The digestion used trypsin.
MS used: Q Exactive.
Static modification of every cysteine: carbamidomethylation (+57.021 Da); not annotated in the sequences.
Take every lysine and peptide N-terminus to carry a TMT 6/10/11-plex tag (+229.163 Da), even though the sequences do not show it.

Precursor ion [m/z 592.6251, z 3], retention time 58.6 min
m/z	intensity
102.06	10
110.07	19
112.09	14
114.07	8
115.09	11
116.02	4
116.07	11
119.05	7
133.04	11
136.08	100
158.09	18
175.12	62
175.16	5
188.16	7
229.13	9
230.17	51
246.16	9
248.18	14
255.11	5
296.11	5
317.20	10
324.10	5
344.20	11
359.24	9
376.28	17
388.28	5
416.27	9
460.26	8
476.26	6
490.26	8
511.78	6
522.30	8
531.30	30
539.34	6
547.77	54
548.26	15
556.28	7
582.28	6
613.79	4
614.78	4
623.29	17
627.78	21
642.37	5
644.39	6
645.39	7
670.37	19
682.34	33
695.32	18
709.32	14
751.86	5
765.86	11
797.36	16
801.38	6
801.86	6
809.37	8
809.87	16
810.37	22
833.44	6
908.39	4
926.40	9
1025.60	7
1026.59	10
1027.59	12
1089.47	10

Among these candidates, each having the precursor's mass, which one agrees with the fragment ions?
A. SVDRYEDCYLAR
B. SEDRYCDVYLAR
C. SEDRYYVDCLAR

A
Matched b and y ions by option: 19 for A, 9 for B and 7 for C.

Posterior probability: 99%
Fragment ions: 136.08 -> immonium Y; 175.12 -> y1; 547.77 -> b7++; 230.17 -> whole tag; 682.34 -> y5; 531.30 -> b3; 627.78 -> b8++; 670.37 -> b4-NH3; 158.09 -> y1-NH3; 623.29 -> y9++; 797.36 -> y6; 709.32 -> b9++; 112.09 -> immonium R-NH3; 765.86 -> b10++; 344.20 -> b4++; 133.04 -> immonium C(cam); 317.20 -> b1; 102.06 -> immonium E; 1089.47 -> y8; 229.13 -> y2-NH3; 416.27 -> b2; 926.40 -> y7; 246.16 -> y2; 359.24 -> y3; 522.30 -> y4; 490.26 -> b6++; 801.38 -> b11++; 833.44 -> b5-NH3; 296.11 -> CY-CO internal; 324.10 -> CY internal; 388.28 -> a2; 908.39 -> y7-H2O; 614.78 -> y9-NH3++